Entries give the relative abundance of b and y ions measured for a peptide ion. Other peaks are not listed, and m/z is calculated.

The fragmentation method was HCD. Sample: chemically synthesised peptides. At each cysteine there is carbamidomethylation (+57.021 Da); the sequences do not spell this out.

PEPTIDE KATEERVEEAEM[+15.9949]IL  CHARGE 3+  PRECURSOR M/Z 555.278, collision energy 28
132.102 200 y(1)
200.139 8 b(2)
245.186 86 y(2)
407.725 5 b(7)²⁺
430.230 6 b(4)
472.246 16 b(8)²⁺
521.264 24 y(4)
536.767 60 b(9)²⁺
572.286 183 b(10)²⁺
636.807 410 b(11)²⁺
710.325 999 b(12)²⁺
766.867 251 b(13)²⁺
943.484 7 b(8)
1143.564 7 b(10)
1272.607 7 b(11)
1419.642 7 b(12)

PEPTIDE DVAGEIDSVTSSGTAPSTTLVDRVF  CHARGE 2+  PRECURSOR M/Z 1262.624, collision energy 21
286.140 14 b(3)
421.256 45 y(3)
472.204 112 b(5)
536.283 231 y(4)
585.288 127 b(6)
635.351 113 y(5)
700.315 99 b(7)
748.435 68 y(6)
787.347 79 b(8)
849.483 60 y(7)
886.415 235 b(9)
950.531 40 y(8)
987.463 169 b(10)
1027.026 56 y(20)²⁺
1037.563 29 y(9)
1074.495 47 b(11)
1091.547 19 y(21)²⁺
1120.058 91 y(22)²⁺
1130.551 65 b(23)²⁺
1134.615 999 y(10)
1155.577 123 y(23)²⁺
1161.527 61 b(12)
1180.085 277 b(24)²⁺
1205.652 213 y(11)
1306.700 58 y(12)
1319.596 58 b(14)
1363.722 146 y(13)
1390.633 143 b(15)
1450.754 105 y(14)
1537.786 58 y(15)
1638.833 40 y(16)

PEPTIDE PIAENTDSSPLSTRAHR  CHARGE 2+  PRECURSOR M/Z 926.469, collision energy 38
175.119 999 y(1)
211.144 596 b(2)
282.181 433 b(3)
312.178 71 y(2)
383.215 226 y(3)
411.224 213 b(4)
469.270 96 y(8)²⁺
556.302 936 y(10)²⁺
721.361 278 y(13)²⁺
741.341 182 b(7)
821.401 259 y(15)²⁺
1111.597 201 y(10)

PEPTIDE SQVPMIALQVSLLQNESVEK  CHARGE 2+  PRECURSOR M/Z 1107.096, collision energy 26
147.113 19 y(1)
216.098 256 b(2)
276.155 28 y(2)
315.166 122 b(3)
375.224 34 y(3)
462.256 36 y(4)
656.344 157 b(6)
705.341 98 y(6)
727.381 122 b(7)
833.400 112 y(7)
840.465 119 b(8)
946.484 141 y(8)
950.016 999 y(17)²⁺
968.523 100 b(9)
999.551 108 y(18)²⁺
1059.568 110 y(9)
1067.592 144 b(10)
1146.600 293 y(10)
1245.668 161 y(11)
1373.727 136 y(12)
1486.811 87 y(13)
1557.848 147 y(14)

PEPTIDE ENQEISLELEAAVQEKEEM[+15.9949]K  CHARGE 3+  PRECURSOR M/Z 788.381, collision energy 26
147.113 18 y(1)
244.093 63 b(2)
294.148 15 y(2)
372.151 44 b(3)
501.194 69 b(4)
552.233 13 y(4)
589.790 40 y(10)²⁺
614.278 17 b(5)
654.311 40 y(11)²⁺
680.328 78 y(5)
710.853 151 y(12)²⁺
775.374 206 y(13)²⁺
831.916 214 y(14)²⁺
875.432 999 y(15)²⁺
931.974 466 y(16)²⁺
937.430 70 y(7)
996.496 295 y(17)²⁺
1036.498 21 y(8)
1060.525 113 y(18)²⁺
1107.535 19 y(9)
1178.572 55 y(10)

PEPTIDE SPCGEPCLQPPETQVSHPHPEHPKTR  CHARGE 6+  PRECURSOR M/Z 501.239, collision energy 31
175.119 49 y(1)
185.092 20 b(2)
251.161 162 y(4)²⁺
276.167 19 y(2)
288.828 8 y(7)³⁺
319.690 46 y(5)²⁺
345.123 21 b(3)
366.865 70 y(9)³⁺
402.144 43 b(4)
404.262 31 y(3)
412.551 28 y(10)³⁺
432.738 189 y(7)²⁺
441.562 19 y(11)³⁺
474.585 75 y(12)³⁺
501.267 999 y(8)²⁺
517.271 49 y(13)³⁺
531.187 224 b(5)
549.794 181 y(9)²⁺
550.953 63 y(14)³⁺
593.968 17 y(15)³⁺
618.323 21 y(10)²⁺
626.319 151 y(16)³⁺
628.240 24 b(6)
638.373 31 y(5)
658.670 92 y(17)³⁺
661.839 74 y(11)²⁺
711.373 41 y(12)²⁺
775.403 11 y(13)²⁺
788.270 100 b(7)
825.927 32 y(14)²⁺
864.469 147 y(7)
890.448 14 y(15)²⁺
901.354 23 b(8)
1001.528 11 y(8)
1029.413 16 b(9)
1098.580 15 y(9)

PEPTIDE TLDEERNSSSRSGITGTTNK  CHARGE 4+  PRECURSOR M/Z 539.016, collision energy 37
131.081 15 y(2)²⁺
147.113 275 y(1)
215.139 228 b(2)
261.156 227 y(2)
362.203 82 y(3)
520.273 57 y(5)
522.605 35 y(15)³⁺
565.619 166 y(16)³⁺
608.633 151 y(17)³⁺
621.320 45 y(6)
646.975 999 y(18)³⁺
648.331 32 y(13)²⁺
684.670 230 y(19)³⁺
705.353 53 y(14)²⁺
710.327 114 b(13)²⁺
817.392 74 b(15)²⁺
896.427 72 b(17)²⁺

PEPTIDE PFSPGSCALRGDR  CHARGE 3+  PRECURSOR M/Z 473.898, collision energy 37
175.119 999 y(1)
245.128 217 b(2)
332.160 69 b(3)
347.167 79 y(3)
467.730 55 y(8)²⁺
496.241 161 y(9)²⁺
503.268 93 y(4)
544.767 625 y(10)²⁺
588.283 611 y(11)²⁺
661.817 312 y(12)²⁺
917.419 109 b(9)

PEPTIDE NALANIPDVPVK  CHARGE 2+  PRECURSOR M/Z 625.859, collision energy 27
147.113 105 y(1)
186.087 377 b(2)
299.171 771 b(3)
343.234 437 y(3)
370.208 154 b(4)
442.302 163 y(4)
484.251 45 b(5)
597.336 125 b(6)
654.382 999 y(6)
767.466 205 y(7)
881.509 629 y(8)
952.546 738 y(9)
1065.630 158 y(10)

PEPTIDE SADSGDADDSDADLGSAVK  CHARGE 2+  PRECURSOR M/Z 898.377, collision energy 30
147.113 303 y(1)
159.076 812 b(2)
246.181 207 y(2)
274.103 938 b(3)
317.218 291 y(3)
361.135 283 b(4)
404.250 277 y(4)
418.157 209 b(5)
461.272 931 y(5)
533.184 342 b(6)
574.356 794 y(6)
604.221 169 b(7)
689.383 378 y(7)
719.248 104 b(8)
760.420 458 y(8)
761.829 50 y(16)²⁺
834.275 86 b(9)
875.447 482 y(9)
962.479 739 y(10)
1077.506 778 y(11)
1192.533 999 y(12)
1263.570 687 y(13)
1378.597 282 y(14)
1435.618 377 y(15)
1522.650 190 y(16)
1637.677 41 y(17)

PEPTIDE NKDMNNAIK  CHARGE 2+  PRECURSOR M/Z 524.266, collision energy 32
147.113 489 y(1)
243.145 94 b(2)
260.197 148 y(2)
331.234 27 y(3)
358.172 128 b(3)
359.153 105 b(6)²⁺
394.671 68 b(7)²⁺
445.277 54 y(4)
467.245 397 y(8)²⁺
559.320 129 y(5)
603.255 33 b(5)
690.360 308 y(6)
717.298 56 b(6)
788.336 186 b(7)
805.387 999 y(7)
933.482 33 y(8)

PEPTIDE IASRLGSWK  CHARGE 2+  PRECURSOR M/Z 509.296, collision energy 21
147.113 618 y(1)
185.128 298 b(2)
333.192 125 y(2)
417.235 116 y(7)²⁺
428.262 110 b(4)
452.754 342 y(8)²⁺
477.246 150 y(4)
590.330 146 y(5)
685.399 235 b(7)
833.463 368 y(7)
871.478 999 b(8)
904.500 214 y(8)